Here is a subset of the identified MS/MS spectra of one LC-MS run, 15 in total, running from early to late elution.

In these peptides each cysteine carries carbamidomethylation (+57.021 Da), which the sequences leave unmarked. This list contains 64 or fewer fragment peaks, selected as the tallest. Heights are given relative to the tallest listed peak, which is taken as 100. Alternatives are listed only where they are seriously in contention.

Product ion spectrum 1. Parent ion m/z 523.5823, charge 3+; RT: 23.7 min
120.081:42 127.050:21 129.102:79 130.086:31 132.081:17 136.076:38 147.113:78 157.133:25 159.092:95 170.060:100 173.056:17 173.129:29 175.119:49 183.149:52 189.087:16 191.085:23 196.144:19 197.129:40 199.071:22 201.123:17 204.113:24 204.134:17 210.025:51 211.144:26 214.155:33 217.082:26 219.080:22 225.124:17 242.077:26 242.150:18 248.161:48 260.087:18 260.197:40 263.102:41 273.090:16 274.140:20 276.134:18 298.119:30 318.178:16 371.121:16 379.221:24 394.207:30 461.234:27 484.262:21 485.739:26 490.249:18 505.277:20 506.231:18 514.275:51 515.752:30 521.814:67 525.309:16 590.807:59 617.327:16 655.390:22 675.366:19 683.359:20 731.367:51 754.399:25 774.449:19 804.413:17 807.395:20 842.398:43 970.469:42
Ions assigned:
175.119: y1
484.262: y4
683.359: y6
754.399: y7
970.469: y9
485.739: y9++
590.807: y11++
173.056: b2
260.087: b3
242.077: b3-H2O
371.121: b4-H2O
Suggested sequence: GDSEPLSEAAQAHTR (0.99)
Share of listed intensity explained: 16%

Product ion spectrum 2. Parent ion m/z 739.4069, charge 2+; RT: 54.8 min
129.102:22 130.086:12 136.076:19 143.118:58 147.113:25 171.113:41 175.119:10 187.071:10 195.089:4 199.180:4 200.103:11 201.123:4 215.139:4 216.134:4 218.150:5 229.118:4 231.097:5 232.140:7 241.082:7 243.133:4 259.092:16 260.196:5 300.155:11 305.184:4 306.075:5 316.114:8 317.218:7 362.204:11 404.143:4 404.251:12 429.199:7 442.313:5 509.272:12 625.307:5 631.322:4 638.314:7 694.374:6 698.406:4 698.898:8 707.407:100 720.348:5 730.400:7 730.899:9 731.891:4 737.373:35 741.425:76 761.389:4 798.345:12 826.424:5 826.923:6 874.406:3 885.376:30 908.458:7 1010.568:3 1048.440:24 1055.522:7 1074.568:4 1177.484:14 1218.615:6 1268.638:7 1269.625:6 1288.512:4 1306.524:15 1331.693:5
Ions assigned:
147.113: y1
260.196: y2
317.218: y3
404.251: y4
1074.568: b9
1218.615: b11
1331.693: b12
129.102: y1-H2O
130.086: y1-NH3
1010.568: b9-CH4SO
707.407: p-CH4SO++
730.400: p-H2O++
730.899: p-NH3++
Suggested sequence: RLTVM(+15.99)SLQESGLK (0.90)
Share of listed intensity explained: 27%

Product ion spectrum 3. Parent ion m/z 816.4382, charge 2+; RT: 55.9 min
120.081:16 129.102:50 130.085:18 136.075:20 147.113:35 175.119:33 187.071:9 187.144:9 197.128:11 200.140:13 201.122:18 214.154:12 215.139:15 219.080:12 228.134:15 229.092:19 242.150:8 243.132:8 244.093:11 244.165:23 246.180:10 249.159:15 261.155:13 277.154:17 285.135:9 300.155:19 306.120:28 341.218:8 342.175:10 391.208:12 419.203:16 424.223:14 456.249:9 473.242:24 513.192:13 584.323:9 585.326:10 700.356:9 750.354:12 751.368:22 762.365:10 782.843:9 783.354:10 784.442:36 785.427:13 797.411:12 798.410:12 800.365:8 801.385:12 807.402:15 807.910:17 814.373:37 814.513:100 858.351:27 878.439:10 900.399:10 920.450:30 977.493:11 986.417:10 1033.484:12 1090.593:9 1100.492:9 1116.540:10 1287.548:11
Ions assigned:
147.113: y1
246.180: y2
878.439: y7
977.493: y8
1090.593: y9
200.140: b2
129.102: y1-H2O
130.085: y1-NH3
784.442: p-CH4SO++
807.910: p-NH3++
Suggested sequence: KAQDVLVQEM(+15.99)EVVK (0.90)
Share of listed intensity explained: 19%

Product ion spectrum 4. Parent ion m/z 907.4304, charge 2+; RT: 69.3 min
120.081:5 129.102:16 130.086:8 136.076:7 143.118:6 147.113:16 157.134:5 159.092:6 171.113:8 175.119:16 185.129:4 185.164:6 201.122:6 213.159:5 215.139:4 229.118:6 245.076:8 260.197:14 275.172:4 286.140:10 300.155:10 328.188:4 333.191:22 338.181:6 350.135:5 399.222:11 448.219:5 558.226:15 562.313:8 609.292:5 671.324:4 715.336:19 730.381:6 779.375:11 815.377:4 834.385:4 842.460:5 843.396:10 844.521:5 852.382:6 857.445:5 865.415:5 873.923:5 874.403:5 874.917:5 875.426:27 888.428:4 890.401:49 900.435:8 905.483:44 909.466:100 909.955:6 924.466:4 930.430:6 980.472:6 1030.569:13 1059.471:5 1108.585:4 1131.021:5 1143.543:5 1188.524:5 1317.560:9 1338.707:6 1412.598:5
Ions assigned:
147.113: y1
260.197: y2
609.292: y5
852.382: y7
980.472: y8
1143.543: y9
815.377: y13++
185.129: b2
300.155: b3
671.324: b6
834.385: b7
129.102: y1-H2O
130.086: y1-NH3
157.134: a2
875.426: p-CH4SO++
136.076: imm(Y)
Suggested sequence: ALDEELYKQDSM(+15.99)DLK (0.99)
Share of listed intensity explained: 21%
Another precursor seems to contribute: AVDLVEEESGAPGEEQR/2 at m/z 907.93, with b2 171.113, y1 175.119, b3 286.140, b4 399.222, y6 715.336, y8 843.396, y9 930.430, y10 1059.471, y12 1317.560

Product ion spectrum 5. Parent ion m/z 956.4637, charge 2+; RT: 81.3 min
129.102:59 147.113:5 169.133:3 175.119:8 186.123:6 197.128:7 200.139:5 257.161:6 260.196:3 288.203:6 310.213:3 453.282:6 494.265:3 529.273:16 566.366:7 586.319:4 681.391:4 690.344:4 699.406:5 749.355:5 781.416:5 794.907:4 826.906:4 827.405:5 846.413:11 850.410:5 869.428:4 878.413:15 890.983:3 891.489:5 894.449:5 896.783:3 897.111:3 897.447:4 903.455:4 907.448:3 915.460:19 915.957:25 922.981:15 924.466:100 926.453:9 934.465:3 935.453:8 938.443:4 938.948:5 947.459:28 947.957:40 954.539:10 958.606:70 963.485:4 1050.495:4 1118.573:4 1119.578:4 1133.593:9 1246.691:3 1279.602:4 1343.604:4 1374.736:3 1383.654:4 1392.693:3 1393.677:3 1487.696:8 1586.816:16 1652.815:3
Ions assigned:
175.119: y1
288.203: y2
1383.654: y10
529.273: b5
934.465: b8
924.466: p-CH4SO++
947.459: p-H2O++
947.957: p-NH3++
Suggested sequence: SRLGDLYEEEM(+15.99)RELR (0.90)
Share of listed intensity explained: 31%

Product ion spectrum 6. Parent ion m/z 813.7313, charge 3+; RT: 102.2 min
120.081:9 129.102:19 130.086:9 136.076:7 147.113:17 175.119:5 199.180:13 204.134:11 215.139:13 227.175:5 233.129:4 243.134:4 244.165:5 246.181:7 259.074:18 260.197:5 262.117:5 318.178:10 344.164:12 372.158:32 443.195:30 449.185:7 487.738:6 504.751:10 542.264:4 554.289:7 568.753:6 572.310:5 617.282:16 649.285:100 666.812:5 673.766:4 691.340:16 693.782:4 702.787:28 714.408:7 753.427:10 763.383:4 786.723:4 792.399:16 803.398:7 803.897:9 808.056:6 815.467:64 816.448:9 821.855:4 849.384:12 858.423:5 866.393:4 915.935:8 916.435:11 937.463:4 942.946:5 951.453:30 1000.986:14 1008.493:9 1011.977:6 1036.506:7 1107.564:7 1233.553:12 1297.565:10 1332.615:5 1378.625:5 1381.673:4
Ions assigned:
147.113: y1
204.134: y2
318.178: y3
487.738: y8++
1233.553: y11
617.282: y11++
1332.615: y12
666.812: y12++
937.463: b7
1008.493: b8
504.751: b8++
1107.564: b9
554.289: b9++
1011.977: b17++
129.102: y1-H2O
130.086: y1-NH3
691.340: y6-NH3
792.399: p-CH4SO+++
808.056: p-NH3+++
120.081: imm(F)
136.076: imm(Y)
Suggested sequence: FREM(+15.99)IPFAVVGSDHEYQVNGK (0.90)
Share of listed intensity explained: 27%

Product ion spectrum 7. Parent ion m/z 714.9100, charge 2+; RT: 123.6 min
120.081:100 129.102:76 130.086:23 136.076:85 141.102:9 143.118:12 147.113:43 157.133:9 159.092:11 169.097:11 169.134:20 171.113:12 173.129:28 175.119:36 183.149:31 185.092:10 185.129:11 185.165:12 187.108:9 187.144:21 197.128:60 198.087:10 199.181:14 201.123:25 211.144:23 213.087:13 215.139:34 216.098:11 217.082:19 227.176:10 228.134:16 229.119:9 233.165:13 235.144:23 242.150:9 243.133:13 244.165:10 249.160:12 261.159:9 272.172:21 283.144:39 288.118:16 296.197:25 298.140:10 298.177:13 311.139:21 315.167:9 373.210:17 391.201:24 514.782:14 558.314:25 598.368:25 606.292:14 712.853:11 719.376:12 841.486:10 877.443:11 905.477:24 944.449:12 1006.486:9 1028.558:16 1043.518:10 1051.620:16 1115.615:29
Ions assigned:
147.113: y1
391.201: y3
606.292: y5
719.376: y6
905.477: y8
1115.615: y10
558.314: y10++
215.139: b2
129.102: y1-H2O
130.086: y1-NH3
1051.620: y10-CH4SO
197.128: b2-H2O
296.197: b3-H2O
187.144: a2
298.177: int TVP
Suggested sequence: ITVPLSVISQPM(+15.99)K (0.99)
Share of listed intensity explained: 33%

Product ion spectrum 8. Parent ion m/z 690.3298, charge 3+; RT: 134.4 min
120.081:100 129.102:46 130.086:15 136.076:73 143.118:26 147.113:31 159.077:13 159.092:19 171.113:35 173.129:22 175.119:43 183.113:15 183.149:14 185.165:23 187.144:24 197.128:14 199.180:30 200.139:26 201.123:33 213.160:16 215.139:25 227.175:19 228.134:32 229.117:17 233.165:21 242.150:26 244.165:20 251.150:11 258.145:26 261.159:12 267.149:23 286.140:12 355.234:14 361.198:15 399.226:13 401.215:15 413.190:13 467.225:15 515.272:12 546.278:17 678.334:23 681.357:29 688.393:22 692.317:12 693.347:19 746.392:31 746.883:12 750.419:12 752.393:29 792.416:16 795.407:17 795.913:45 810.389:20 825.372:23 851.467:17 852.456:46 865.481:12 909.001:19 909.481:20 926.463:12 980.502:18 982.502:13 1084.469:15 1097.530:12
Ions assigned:
175.119: y1
467.225: y3
681.357: y5
752.393: y6
865.481: y7
980.502: y8
361.198: b3
515.272: b5
678.334: b6
825.372: b7
413.190: b7++
120.081: imm(F)
136.076: imm(Y)
Suggested sequence: RGFPGYM(+15.99)YTDLATIYER (0.99)
Share of listed intensity explained: 28%

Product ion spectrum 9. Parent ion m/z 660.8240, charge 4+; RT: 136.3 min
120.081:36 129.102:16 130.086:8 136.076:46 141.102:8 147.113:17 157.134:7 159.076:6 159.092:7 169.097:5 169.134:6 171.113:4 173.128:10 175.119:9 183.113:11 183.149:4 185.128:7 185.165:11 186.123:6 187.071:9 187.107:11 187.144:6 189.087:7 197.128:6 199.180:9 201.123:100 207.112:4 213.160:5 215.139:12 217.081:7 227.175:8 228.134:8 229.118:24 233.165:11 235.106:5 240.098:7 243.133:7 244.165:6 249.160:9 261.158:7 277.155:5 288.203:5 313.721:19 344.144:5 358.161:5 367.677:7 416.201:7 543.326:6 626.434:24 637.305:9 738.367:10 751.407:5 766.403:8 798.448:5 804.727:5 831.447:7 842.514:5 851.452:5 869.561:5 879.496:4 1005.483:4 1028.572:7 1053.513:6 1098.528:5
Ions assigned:
147.113: y1
626.434: y5
313.721: y5++
842.514: y7
1028.572: y9
804.727: y21+++
229.118: b2
344.144: b3
129.102: y1-H2O
130.086: y1-NH3
201.123: a2
159.076: int TG
187.071: int GE
189.087: int DT-CO
199.180: int LI-CO
207.112: int AY-CO
217.081: int DT
227.175: int LI
235.106: int AY
358.161: int EEV
120.081: imm(F)
136.076: imm(Y)
Suggested sequence: DLDTGEEVTRDFAYGETDPLIRK (0.90)
Share of listed intensity explained: 56%

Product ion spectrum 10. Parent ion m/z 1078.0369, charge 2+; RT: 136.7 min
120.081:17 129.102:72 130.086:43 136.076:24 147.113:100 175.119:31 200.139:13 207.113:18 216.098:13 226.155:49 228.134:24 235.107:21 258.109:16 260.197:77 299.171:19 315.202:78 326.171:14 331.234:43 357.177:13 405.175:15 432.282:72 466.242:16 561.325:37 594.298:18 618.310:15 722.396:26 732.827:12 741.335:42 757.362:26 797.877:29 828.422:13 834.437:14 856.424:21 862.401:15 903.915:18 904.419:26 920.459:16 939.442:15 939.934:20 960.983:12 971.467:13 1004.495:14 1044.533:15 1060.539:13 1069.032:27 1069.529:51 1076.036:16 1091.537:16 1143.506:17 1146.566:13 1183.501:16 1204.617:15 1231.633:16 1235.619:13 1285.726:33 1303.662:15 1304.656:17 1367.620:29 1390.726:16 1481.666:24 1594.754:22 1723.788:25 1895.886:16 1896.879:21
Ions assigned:
147.113: y1
260.197: y2
331.234: y3
432.282: y4
561.325: y5
722.396: y13++
960.983: y17++
235.107: b2
1183.501: b10
1367.620: b12
1481.666: b13
741.335: b13++
1594.754: b14
797.877: b14++
1723.788: b15
862.401: b15++
1895.886: b17
129.102: y1-H2O
130.086: y1-NH3
732.827: b13-NH3++
903.915: b16-H2O++
939.442: b17-H2O++
939.934: b17-NH3++
207.113: a2
1069.032: p-H2O++
1069.529: p-NH3++
200.139: int LN-CO
216.098: int TN
228.134: int LN
299.171: int ALN
357.177: int NIE
120.081: imm(F)
136.076: imm(Y)
904.419: b16-H2O++ isotope
1896.879: b17 isotope
Suggested sequence: AYTNFDAERDALNIETAIK (0.99)
Share of listed intensity explained: 64%

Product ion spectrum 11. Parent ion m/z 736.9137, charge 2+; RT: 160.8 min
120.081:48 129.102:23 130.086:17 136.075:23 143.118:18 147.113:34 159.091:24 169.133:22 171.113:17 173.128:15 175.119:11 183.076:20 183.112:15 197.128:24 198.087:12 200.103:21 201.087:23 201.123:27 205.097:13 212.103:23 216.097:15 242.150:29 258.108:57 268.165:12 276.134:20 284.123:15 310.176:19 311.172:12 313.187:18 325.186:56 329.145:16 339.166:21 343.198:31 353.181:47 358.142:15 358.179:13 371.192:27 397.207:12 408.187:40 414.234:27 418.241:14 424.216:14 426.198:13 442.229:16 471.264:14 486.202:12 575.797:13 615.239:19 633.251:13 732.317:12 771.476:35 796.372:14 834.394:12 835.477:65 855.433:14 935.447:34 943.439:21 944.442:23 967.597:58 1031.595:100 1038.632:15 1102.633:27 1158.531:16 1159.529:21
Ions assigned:
147.113: y1
835.477: y7
418.241: y7++
1031.595: y9
1102.633: y10
201.087: b2
258.108: b3
371.192: b4
442.229: b5
129.102: y1-H2O
130.086: y1-NH3
201.123: y2-NH3
771.476: y7-CH4SO
967.597: y9-CH4SO
1038.632: y10-CH4SO
183.076: b2-H2O
353.181: b4-H2O
424.216: b5-H2O
343.198: a4
414.234: a5
242.150: int AGL
268.165: int APV
313.187: int AGLA
358.179: int PM(+15.99)I
471.264: int PM(+15.99)II
120.081: imm(F)
Suggested sequence: EAGLAPVPM(+15.99)IIFAK (0.90)
Share of listed intensity explained: 53%

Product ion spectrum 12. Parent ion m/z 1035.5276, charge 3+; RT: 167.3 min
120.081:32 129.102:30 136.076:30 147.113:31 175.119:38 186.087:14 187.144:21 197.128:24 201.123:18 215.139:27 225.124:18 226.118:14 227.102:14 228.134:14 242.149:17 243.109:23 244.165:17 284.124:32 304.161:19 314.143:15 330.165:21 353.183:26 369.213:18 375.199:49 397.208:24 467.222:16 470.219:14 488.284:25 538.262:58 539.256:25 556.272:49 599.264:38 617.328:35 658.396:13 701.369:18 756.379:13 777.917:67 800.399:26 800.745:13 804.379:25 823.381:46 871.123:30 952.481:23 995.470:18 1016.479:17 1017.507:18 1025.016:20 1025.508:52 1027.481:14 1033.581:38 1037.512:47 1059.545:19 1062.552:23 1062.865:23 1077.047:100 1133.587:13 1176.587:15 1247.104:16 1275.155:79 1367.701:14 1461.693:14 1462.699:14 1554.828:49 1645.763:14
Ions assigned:
147.113: y1
1554.828: y14
777.917: y14++
1077.047: y20++
1133.587: y21++
1275.155: y24++
556.272: b5
952.481: b9
129.102: y1-H2O
225.124: b2-H2O
353.183: b3-H2O
467.222: b4-H2O
538.262: b5-H2O
215.139: a2
284.124: int APD
330.165: int LDT
397.208: int PDAI
599.264: int PESGVE
Suggested sequence: ELQNAPDAIPESGVEPPALDTAWVEATRK (0.90)
Share of listed intensity explained: 40%

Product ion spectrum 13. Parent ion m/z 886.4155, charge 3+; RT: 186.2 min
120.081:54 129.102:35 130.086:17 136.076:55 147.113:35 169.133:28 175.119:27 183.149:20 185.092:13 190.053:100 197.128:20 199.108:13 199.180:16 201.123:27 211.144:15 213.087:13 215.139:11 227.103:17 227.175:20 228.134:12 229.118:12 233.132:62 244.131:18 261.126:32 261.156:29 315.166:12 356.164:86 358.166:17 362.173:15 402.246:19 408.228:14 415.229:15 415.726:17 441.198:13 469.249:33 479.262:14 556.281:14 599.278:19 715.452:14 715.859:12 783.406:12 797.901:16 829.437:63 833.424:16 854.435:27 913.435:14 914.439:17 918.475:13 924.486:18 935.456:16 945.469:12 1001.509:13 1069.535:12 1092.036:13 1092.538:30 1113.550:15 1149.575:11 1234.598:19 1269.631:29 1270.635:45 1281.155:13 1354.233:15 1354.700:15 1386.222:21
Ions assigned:
147.113: y1
261.156: y2
408.228: y3
479.262: y4
1069.535: y18++
1234.598: y21++
190.053: b1
129.102: y1-H2O
130.086: y1-NH3
244.131: y2-NH3
120.081: imm(F)
Suggested sequence: (+42.01)-M(+15.99)ENSTTTISREELEELQEAFNK (0.90)
Share of listed intensity explained: 23%

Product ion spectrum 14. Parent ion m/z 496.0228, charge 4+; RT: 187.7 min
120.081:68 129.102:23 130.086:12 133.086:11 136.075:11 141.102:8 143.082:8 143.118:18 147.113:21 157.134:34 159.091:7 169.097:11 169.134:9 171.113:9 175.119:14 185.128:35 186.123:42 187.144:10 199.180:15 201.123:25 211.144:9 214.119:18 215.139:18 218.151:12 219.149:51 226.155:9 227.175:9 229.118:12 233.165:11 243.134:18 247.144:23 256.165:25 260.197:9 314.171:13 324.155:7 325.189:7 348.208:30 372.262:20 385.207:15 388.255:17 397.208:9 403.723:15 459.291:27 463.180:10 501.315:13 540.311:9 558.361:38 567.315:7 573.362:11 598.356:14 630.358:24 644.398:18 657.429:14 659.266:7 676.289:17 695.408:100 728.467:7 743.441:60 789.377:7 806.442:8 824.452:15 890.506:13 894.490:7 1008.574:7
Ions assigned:
147.113: y1
372.262: y3
598.356: y5
695.408: y6
348.208: y6++
824.452: y7
1008.574: y9
540.311: y10++
214.119: b2
676.289: b6
789.377: b7
129.102: y1-H2O
130.086: y1-NH3
806.442: y7-H2O
403.723: y7-H2O++
659.266: b6-NH3
186.123: a2
256.165: int LAA
314.171: int EAI
324.155: int EPP
385.207: int AALE
463.180: int FDEA
120.081: imm(F)
Suggested sequence: NVFDEAILAALEPPEPKK (0.99)
Share of listed intensity explained: 43%

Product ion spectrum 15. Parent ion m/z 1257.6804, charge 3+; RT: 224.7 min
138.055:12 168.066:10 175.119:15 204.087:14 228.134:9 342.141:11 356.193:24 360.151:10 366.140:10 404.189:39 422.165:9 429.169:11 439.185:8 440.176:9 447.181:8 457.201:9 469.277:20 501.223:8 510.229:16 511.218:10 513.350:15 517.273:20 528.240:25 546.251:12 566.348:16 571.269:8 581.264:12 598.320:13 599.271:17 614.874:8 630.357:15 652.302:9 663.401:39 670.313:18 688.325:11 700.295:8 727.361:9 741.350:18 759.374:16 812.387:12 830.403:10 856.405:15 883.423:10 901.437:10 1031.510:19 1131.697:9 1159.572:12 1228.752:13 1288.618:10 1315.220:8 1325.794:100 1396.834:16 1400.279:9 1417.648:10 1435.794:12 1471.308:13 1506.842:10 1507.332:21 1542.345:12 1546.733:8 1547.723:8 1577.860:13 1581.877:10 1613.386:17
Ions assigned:
513.350: y4
1131.697: y10
566.348: y10++
1228.752: y11
614.874: y11++
1325.794: y12
663.401: y12++
1396.834: y13
1315.220: y25++
1400.279: y27++
1435.794: y28++
1471.308: y29++
1506.842: y30++
1542.345: y31++
1577.860: y32++
1613.386: y33++
360.151: b5
447.181: b6
546.251: b7
688.325: b9
830.403: b11
901.437: b12
342.141: b5-H2O
429.169: b6-H2O
528.240: b7-H2O
599.271: b8-H2O
670.313: b9-H2O
741.350: b10-H2O
812.387: b11-H2O
883.423: b12-H2O
1507.332: y30++ isotope
Suggested sequence: GSSGASVAAAAAAAVAVVESM(+15.99)VTATEVAPPPPPVEVPIRK (0.90)
Share of listed intensity explained: 55%

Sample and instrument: Source species: Homo sapiens. The sample: strain: SUM159; material: cancer cells; resistance: MZ1-resistant; extract: total proteome. Cleavage enzyme: trypsin. MS2 fragmentation method: HCD.